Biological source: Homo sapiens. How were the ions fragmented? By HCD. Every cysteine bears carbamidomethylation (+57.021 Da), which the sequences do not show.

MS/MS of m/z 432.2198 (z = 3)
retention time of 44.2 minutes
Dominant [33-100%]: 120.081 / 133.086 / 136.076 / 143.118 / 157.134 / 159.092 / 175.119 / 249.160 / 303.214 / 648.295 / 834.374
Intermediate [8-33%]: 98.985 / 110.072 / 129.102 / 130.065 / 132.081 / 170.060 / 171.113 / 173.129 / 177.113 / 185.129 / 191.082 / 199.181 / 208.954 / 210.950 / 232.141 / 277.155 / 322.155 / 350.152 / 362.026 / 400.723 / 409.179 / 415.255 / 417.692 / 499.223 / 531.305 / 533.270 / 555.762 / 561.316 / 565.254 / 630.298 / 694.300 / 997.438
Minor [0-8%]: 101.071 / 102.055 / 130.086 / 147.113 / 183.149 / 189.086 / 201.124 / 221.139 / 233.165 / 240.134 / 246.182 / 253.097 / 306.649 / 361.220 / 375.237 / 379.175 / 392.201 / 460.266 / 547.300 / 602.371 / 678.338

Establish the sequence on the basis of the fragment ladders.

The neutral mass of the precursor (m/z 432.2198, 3+) is 1293.638 Da.

The y ions, taken from the C-terminus, build up from water plus a proton (19.018):
y1 175.119: +156.101 = R
y2 303.214: +128.095 = K
y4 533.270: +230.056 = tentatively D + D
y5 648.295: +115.025 = D
y6 834.374: +186.079 = W
y7 997.438: +163.064 = Y
Difference between MH+ and the last y ion: 297.21 = an unassigned stretch

Partial sequence: <297.21>YWD<230.056>KR.

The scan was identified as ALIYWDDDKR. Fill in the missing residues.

297.21 Da is ALI, whose residues add up to 297.205.
230.056 Da is DD, whose residues add up to 230.054.
Its calculated mass is 1293.635 Da, and the precursor gives 1293.638.

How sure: 99%
Labelled peaks: {"a2": 157.134, "immonium Y": 136.076, "y6": 834.374, "y2": 303.214, "y5": 648.295, "IY-CO internal": 249.160, "immonium W": 159.092, "y1": 175.119, "b2": 185.129, "y7 2+": 499.223, "YW-CO internal": 322.155, "y7": 997.438, "y6 2+": 417.692, "y4": 533.270, "IY internal": 277.155, "y6-NH3 2+": 409.179, "YW internal": 350.152, "y8 2+": 555.762}